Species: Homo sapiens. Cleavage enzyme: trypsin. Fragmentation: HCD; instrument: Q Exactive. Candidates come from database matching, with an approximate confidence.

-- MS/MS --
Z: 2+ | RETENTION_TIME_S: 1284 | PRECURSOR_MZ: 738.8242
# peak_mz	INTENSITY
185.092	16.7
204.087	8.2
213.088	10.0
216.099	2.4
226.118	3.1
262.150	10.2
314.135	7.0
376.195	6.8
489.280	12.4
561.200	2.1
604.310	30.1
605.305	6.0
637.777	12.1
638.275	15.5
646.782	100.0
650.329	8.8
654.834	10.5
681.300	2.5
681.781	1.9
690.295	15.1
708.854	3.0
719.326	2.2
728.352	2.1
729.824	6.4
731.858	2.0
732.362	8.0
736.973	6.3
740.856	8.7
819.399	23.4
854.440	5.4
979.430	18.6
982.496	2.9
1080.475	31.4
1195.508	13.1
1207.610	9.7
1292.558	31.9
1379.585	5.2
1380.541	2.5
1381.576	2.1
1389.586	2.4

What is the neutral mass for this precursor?
Using (m/z − 1.00728) × 2, the mass is 1475.634 Da.

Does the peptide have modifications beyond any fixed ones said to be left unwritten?
Yes, this peptide carries carbamidomethylation on C6.

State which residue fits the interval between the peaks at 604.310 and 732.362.
The observed gap, 128.052, agrees with the residue mass of glutamine (Q), 128.059.

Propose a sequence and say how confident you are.
#1 PSPDTC(+57.02)SQDLNSR	99%

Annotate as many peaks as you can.
- 646.782: y11++
- 1292.558: y11
- 1080.475: y9
- 604.310: y5
- 819.399: y7
- 979.430: y8
- 185.092: b2
- 638.275: y11-NH3++
- 690.295: y12++
- 1195.508: y10
- 489.280: y4
- 637.777: y11-H2O++
- 262.150: y2
- 213.088: internal-PD
- 732.362: y6
- 314.135: internal-PDT
- 376.195: y3
- 729.824: p-H2O++
- 1379.585: y12
- 681.300: y12-H2O++
- 216.099: internal-SQ
- 561.200: internal-PDTC(+57.02)S
- 681.781: y12-NH3++

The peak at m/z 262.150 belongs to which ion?
m/z 262.150 corresponds to y2, i.e. the last 2 residues (SR), charge 1+.

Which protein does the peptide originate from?
Cystatin-F (CST7, O76096), residues 21 to 33.

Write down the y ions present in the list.
y2, y3, y4, y5, y6, y7, y8, y9, y10, y11 and y12.